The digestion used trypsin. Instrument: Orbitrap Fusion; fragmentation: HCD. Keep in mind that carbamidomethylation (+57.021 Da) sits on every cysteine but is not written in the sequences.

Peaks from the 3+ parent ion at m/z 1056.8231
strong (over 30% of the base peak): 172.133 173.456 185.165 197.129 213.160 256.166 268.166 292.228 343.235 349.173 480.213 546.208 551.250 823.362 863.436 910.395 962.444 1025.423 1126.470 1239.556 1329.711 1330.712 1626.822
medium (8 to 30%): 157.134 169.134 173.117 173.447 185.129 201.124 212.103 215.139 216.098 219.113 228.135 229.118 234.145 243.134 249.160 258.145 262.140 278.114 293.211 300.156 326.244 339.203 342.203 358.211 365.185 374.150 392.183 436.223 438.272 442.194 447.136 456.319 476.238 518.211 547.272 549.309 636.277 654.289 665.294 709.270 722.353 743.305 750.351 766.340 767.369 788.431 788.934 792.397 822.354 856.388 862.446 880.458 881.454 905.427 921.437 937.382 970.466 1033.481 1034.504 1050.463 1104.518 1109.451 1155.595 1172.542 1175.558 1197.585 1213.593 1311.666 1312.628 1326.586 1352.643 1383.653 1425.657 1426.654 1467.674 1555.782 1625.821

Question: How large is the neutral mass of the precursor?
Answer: 3167.447 Da = 3 × (m/z − 1.00728).

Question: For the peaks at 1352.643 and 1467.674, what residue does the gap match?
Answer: Here the gap is 115.031, a match for aspartate (D) with its residue mass of 115.027.

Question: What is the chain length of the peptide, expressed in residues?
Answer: The peptide has 29 residues.

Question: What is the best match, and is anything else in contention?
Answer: AGYNTFLIN[Deamidated]SEDVYIDLLTDSGTNAMSDK (fairly high)

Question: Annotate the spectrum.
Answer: 262.140: y2, 342.203: internal-LIN[Deamidated], 349.173: y3, 392.183: internal-YID, 447.136: internal-N[Deamidated]SED, 480.213: y4, 551.250: y5, 636.277: b6-H2O, 654.289: b6, 665.294: y6, 750.351: b7-NH3, 766.340: y7, 767.369: b7, 823.362: y8, 862.446: b8-H2O, 863.436: b8-NH3, 880.458: b8, 910.395: y9, 1025.423: y10, 1109.451: y11-NH3, 1126.470: y11, 1239.556: y12, 1326.586: b12, 1352.643: y13, 1425.657: b13, 1426.654: b13 M+1, 1467.674: y14

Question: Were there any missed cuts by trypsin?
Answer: No missed cleavages.

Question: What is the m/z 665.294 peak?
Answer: m/z 665.294 is due to y6, that is, the last 6 residues (NAMSDK), charge 1+.

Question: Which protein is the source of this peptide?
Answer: Tyrosine phenol-lyase (tpl, Q8RHM6), residues 34 to 62.